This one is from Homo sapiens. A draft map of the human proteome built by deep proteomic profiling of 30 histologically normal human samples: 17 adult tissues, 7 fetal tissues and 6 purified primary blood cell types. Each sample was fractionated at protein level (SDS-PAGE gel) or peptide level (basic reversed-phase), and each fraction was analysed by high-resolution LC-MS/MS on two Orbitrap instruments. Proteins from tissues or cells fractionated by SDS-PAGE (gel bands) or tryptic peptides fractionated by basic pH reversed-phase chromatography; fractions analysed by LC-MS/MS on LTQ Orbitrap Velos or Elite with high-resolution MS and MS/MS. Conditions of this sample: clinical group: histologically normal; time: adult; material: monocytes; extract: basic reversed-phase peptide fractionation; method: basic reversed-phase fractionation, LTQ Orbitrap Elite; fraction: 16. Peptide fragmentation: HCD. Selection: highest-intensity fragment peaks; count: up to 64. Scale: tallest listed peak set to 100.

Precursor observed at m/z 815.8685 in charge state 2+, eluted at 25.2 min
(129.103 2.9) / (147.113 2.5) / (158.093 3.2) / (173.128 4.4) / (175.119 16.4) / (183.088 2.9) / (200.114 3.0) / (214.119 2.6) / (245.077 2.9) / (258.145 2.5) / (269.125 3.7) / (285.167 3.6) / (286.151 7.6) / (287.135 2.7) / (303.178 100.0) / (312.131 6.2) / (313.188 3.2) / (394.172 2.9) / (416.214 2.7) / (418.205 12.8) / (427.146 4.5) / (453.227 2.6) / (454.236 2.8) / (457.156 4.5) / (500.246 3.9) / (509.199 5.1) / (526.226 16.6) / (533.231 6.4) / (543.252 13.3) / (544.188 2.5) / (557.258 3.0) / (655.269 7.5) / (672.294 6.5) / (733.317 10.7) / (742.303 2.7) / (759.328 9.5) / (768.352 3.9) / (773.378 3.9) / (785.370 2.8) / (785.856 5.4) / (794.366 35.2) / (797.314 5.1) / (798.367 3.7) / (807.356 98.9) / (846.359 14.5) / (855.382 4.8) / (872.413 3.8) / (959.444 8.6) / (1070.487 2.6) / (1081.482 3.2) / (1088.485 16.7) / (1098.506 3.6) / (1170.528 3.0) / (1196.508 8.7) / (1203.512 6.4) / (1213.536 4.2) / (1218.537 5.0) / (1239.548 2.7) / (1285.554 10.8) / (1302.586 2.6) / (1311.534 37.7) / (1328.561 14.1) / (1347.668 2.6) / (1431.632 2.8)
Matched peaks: 303.178 -> y2, 807.356 -> precursor-NH3²⁺, 1311.534 -> b11-NH3, 1088.485 -> y9, 526.226 -> b4-NH3, 175.119 -> y1, 846.359 -> y7, 1328.561 -> b11, 543.252 -> b4, 418.205 -> y3, 1285.554 -> y11-NH3, 759.328 -> y6, 1196.508 -> b10-NH3, 959.444 -> y8, 286.151 -> y2-NH3, 655.269 -> b5-NH3, 672.294 -> b5, 533.231 -> y4, 1203.512 -> y10, 312.131 -> b2-NH3, 855.382 -> b7-NH3, 457.156 -> int PEDD, 1213.536 -> b10, 768.352 -> b6-NH3, 872.413 -> b7, 285.167 -> y2-H2O, 1098.506 -> b9, 1081.482 -> b9-NH3, 158.093 -> y1-NH3, 200.114 -> b1, 245.077 -> int DE, 1431.632 -> y12, 742.303 -> y6-NH3, 1302.586 -> y11
Top hit: (+43.01)-REVDEISPEDDQR (confidence 99%)
Mods: carbamylation on the N-terminus; Explained intensity: 77%; Source protein: RNA-binding protein 15 (RBM15, Q96T37); Position in protein: 359-371; Order not shown by the fragments: P8-E9